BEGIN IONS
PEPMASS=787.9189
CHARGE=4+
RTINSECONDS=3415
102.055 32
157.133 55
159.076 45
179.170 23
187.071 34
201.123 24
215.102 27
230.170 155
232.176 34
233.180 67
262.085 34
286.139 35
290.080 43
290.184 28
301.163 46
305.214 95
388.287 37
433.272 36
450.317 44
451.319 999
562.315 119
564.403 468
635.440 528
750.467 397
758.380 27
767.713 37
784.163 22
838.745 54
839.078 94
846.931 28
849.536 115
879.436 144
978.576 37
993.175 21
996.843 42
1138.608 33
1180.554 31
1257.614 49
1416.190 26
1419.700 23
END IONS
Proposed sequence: [TMTpro]-QESTEYRRQVQSLTC[Carbamidomethyl]EVDALK[TMTpro]
Match probability: 0.99
Other possibilities: none
Precursor mass error: -0.5 ppm; Matched intensity: 83%; Bond coverage: 10 of 20; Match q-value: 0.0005; Protein: Vimentin (VIM, P08670); Location: 314-334; Taxon: Homo sapiens; Observed mass: 3147.646 Da; Residues the ladder does not order: S3-E5, Y6-T14
Fragment ions: 451.319 y1 | 635.440 y3 | 564.403 y2 | 750.467 y4 | 879.436 b5 | 562.315 b2 | 849.536 y5 | 305.214 cleaved tag | 839.078 b18 3+ iso1 | 838.745 b18 3+ | 1257.614 b18 2+ | 159.076 int. DA-CO | 290.080 int. C[Carbamidomethyl]E | 978.576 y6 | 433.272 b1 | 286.139 int. VDA | 187.071 int. DA | 262.085 int. TC[Carbamidomethyl] | 1138.608 y7 | 102.055 imm E | 846.931 b11-NH3 2+ | 215.102 int. VD | 201.123 int. SL

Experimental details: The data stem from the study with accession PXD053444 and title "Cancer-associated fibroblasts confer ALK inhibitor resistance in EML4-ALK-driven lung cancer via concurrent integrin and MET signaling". The origin of the sample is Homo sapiens. Experimental condition: run type: fraction series; extract: whole proteome (no phospho-enrichment); tmt channels: vehicle (DMSO) or ALK inhibitor (AL1), monoculture or coculture with fibroblasts, 4 replicates each; fraction: 11. Proteolysis was carried out with trypsin. These are HCD spectra acquired on Q Exactive.